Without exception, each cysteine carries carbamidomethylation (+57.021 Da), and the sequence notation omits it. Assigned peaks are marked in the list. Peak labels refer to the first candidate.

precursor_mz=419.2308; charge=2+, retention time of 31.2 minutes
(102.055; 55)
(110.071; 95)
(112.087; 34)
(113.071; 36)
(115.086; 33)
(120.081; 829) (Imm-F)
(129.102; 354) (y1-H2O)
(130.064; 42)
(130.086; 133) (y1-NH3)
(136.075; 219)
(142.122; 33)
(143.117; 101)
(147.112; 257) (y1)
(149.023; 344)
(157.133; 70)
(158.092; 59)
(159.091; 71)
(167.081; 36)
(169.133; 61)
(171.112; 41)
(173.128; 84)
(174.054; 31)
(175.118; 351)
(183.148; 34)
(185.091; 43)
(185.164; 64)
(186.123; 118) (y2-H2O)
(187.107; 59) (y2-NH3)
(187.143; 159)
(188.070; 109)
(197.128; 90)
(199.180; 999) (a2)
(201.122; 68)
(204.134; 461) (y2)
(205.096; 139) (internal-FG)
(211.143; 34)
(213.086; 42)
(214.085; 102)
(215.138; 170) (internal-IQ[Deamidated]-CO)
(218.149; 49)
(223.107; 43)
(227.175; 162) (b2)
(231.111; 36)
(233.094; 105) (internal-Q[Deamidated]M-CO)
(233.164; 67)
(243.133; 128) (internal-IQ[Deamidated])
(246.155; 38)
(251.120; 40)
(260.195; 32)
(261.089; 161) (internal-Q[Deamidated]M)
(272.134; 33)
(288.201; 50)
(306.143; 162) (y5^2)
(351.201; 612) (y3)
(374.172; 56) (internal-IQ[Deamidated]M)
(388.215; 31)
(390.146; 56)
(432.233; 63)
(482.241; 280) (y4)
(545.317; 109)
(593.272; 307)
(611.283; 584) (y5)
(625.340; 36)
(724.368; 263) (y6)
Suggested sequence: LIQ[Deamidated]MFGK 0.99
PTMs: deamidation on Q3
Monoisotopic mass: 836.4466 Da
Explained intensity: 63%
Bond coverage: 6 of 6
Observed mass: 836.447 Da

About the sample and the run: Recorded for this sample: organism: Homo sapiens; material: ancient dental calculus; protein fraction: insoluble (GuHCl). Proteins were digested with trypsin.